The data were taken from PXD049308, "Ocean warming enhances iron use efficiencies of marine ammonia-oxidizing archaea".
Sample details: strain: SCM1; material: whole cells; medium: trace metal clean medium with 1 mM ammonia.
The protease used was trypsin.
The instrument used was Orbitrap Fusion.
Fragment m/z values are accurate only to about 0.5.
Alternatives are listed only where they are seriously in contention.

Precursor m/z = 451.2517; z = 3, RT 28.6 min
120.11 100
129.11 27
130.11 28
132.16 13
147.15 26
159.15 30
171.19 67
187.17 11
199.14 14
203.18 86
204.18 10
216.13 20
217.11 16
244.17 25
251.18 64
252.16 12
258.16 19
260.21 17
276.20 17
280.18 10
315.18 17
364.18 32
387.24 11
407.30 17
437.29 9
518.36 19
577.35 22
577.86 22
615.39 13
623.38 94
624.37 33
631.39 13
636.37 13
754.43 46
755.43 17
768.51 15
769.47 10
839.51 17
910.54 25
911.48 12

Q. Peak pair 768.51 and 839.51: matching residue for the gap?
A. A residue mass of 71.04, that of alanine (A), matches the observed gap of 71.00.

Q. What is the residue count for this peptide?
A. 12 residues in total.

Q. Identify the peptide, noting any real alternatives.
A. VVGWAAHIIEEK
Assignment confidence: very high

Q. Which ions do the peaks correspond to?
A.
y1-H2O: 129.11
y1-NH3: 130.11
y1: 147.15
imm. W: 159.15
a2: 171.19
b2: 199.14
y3^2+: 203.18
y2-H2O: 258.16
y2: 276.20
y3-H2O: 387.24
y4: 518.36
y10^2+: 577.35
y5: 631.39
y6: 768.51
y7: 839.51
y8: 910.54
y8 isotope: 911.48

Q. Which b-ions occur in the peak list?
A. b2.

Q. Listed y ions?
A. y1, y2, y3, y4, y5, y6, y7, y8 and y10.